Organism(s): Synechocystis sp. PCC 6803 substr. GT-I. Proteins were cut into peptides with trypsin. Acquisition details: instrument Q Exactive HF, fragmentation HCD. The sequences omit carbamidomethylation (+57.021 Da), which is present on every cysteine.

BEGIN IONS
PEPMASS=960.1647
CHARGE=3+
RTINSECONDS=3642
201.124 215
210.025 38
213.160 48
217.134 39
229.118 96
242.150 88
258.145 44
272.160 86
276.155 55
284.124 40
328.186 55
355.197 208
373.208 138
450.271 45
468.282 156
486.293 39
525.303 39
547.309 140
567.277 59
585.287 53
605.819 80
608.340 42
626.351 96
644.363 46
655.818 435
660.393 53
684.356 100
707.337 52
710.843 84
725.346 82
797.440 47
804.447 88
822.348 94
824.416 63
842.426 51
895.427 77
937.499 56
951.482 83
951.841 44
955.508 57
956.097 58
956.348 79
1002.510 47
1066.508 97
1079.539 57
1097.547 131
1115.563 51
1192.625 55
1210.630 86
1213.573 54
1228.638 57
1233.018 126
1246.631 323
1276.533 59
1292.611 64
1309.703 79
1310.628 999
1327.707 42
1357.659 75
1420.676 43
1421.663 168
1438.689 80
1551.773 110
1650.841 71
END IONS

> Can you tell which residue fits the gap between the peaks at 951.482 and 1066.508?
They sit 115.026 apart, and that matches aspartate (D) (residue mass 115.027).

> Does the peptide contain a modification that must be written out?
Yes, it has oxidation on M20.

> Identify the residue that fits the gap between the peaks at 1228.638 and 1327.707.
For a gap of 99.069, the match is valine (V), with residue mass 99.068.

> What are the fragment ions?
y2 = 276.16, y5 = 547.31, y6 = 660.39, y8 = 804.45, y9 = 951.48, y10 = 1066.51, y11 = 1213.57, y12 = 1310.63, y12++ = 655.82, y13 = 1438.69, y14 = 1551.77, y15 = 1650.84, b2 = 201.12, b3 = 272.16, b4 = 373.21, b5 = 486.29, b7 = 644.36, b12 = 1115.56, b13 = 1228.64, b14 = 1327.71, y2-H2O = 258.15, y10-CH4SO = 1002.51, y12-CH4SO = 1246.63, y12-H2O = 1292.61, y13-H2O = 1420.68, y13-NH3 = 1421.66, y13-H2O++ = 710.84, b4-H2O = 355.20, b5-H2O = 468.28, b6-H2O = 525.30, b7-H2O = 626.35, b12-H2O = 1097.55, b13-H2O = 1210.63, b14-H2O = 1309.70, internal-IV = 213.16, internal-IQ = 242.15, internal-PDA = 284.12, internal-PDASTI = 585.29

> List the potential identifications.
SLATIGTPDASTIVIQPFDM[Oxidation]GSIGTIEK, probability 99%

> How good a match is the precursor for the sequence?
Calculation gives m/z 960.1633, hence an error of +1.4 ppm.

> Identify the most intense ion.
Peak at m/z 1310.628, assigned y12: the last 12 residues (PFDMGSIGTIEK), charge 1+.

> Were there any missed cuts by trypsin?
No missed sites.